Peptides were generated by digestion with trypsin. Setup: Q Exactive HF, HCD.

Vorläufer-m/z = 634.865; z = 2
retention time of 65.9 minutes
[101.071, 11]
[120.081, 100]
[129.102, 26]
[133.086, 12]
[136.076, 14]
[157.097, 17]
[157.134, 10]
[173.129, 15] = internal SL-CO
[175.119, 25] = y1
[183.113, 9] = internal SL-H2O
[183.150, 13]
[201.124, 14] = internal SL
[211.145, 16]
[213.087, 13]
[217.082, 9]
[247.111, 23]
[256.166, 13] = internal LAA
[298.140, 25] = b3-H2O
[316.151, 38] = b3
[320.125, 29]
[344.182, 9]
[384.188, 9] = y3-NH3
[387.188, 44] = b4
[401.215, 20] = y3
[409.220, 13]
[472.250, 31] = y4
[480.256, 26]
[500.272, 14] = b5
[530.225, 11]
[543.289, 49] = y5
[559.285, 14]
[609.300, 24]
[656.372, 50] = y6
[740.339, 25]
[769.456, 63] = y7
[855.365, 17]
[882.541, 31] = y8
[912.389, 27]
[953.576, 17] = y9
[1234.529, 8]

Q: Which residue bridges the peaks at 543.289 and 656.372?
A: The observed gap, 113.083, agrees with the residue mass of leucine or isoleucine (L/I), 113.084.

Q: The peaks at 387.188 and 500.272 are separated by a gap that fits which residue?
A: The separation is 113.084, consistent with leucine or isoleucine (L/I) at residue mass 113.084.

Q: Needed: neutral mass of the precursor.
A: 1267.715 Da, i.e. (m/z − 1.00728) × 2.

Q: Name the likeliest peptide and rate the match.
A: DSLAILLAAPER
ID confidence: firm, 99%

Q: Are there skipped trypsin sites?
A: None were missed.

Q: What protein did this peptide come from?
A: Uncharacterized protein LOC116303577 (LOC116303577, A0A6P8IRY2, Actinia tenebrosa), residues 1637 to 1648 (shared; other genes: 1).